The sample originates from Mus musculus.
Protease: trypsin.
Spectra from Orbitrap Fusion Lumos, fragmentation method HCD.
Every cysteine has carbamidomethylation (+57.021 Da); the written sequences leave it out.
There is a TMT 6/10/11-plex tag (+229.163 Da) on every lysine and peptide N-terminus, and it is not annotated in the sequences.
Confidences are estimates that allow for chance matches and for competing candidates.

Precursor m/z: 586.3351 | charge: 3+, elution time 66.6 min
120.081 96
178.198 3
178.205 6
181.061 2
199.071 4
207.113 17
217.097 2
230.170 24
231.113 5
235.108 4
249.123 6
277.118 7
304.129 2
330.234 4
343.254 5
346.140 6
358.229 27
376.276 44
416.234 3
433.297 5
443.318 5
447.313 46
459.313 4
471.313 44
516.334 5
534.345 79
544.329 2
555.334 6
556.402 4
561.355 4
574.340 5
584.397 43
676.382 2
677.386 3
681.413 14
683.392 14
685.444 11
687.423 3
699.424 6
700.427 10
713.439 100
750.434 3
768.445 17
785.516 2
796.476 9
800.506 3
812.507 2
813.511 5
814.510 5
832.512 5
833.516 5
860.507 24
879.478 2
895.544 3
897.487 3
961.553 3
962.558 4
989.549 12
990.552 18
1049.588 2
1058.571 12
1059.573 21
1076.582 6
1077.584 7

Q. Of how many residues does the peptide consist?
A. Peptide length = 11 residues.

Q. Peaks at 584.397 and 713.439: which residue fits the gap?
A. The two peaks differ by 129.042; this matches glutamate (E), residue mass 129.043.

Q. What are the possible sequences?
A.
1) QLLEFESFSAK | very strong

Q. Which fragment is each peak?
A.
- imm F, 120.081
- internal-SF-CO, 207.113
- internal-SF-H2O, 217.097
- whole tag, 230.170
- internal-SF, 235.108
- internal-EF-CO, 249.123
- internal-EF, 277.118
- a1, 330.234
- b1, 358.229
- y1, 376.276
- a2, 443.318
- y2, 447.313
- b2, 471.313
- y3-H2O, 516.334
- y3, 534.345
- a3, 556.402
- b3, 584.397
- y4, 681.413
- a4, 685.444
- b4, 713.439
- y5-H2O, 750.434
- y5, 768.445
- a5, 832.512
- a5 isotope, 833.516
- b5, 860.507
- y6-H2O, 879.478
- y6, 897.487
- a6, 961.553
- b6, 989.549
- b7-H2O, 1058.571
- b7, 1076.582
- b7 isotope, 1077.584
Apparently also in the isolation window: GEILGLLGPDGAGK [z=3] - b2 416.234, y2 433.297, y4 561.355, y5 676.382, b5 699.424, b6 812.507